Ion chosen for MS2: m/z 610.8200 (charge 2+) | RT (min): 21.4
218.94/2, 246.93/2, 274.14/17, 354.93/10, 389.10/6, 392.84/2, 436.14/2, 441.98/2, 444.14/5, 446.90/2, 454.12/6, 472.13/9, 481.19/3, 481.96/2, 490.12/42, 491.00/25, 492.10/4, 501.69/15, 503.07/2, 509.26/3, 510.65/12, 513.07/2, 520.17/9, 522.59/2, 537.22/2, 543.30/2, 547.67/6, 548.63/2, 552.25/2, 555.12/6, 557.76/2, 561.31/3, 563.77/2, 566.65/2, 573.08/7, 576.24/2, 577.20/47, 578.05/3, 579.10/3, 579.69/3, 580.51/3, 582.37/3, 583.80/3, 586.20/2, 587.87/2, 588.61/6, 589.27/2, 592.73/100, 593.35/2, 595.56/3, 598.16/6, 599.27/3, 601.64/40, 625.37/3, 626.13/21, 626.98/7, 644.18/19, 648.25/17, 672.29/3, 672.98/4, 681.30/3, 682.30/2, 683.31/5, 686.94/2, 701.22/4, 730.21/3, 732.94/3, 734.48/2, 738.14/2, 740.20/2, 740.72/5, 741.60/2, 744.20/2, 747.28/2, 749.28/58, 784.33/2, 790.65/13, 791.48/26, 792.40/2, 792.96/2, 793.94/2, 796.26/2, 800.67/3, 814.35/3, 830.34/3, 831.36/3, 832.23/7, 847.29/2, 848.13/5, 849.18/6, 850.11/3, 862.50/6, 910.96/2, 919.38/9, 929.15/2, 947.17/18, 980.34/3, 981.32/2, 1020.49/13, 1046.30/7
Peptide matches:
- VTTGITAGMDVR [0.99]
Matched intensity: 47%
Precursor neutral mass: 1219.625 Da
Residues whose order the peaks leave open: V1-T2
What each peak is: 274.14 -> y2 or a3, 389.10 -> y3, 444.14 -> a5, 454.12 -> b5-18, 472.13 -> b5, 501.69 -> y10-18(2+), 510.65 -> y10(2+), 520.17 -> y4, 577.20 -> y5, 578.05 -> y5 M+1, 601.64 -> precursor-18(2+), 626.13 -> b7-18, 626.98 -> b7-18 M+1, 644.18 -> b7, 648.25 -> y6, 683.31 -> b8-18, 701.22 -> b8, 749.28 -> y7, 814.35 -> b9-18, 832.23 -> b9, 862.50 -> y8, 919.38 -> y9, 947.17 -> b10, 1020.49 -> y10, 1046.30 -> b11

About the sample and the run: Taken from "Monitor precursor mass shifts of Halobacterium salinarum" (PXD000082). Species in the dataset: Halobacterium salinarum and Homo sapiens. Experimental condition: strain: NRC-1; material: gas vesicle-depleted cell lysate; medium: complex Halobacterium medium with trace metals (CM+). Peptides were generated by digestion with trypsin. Mass spectrometer: LTQ Orbitrap. Fragmentation method: CID. Low-resolution MS/MS; allow 0.5 m/z on fragment masses.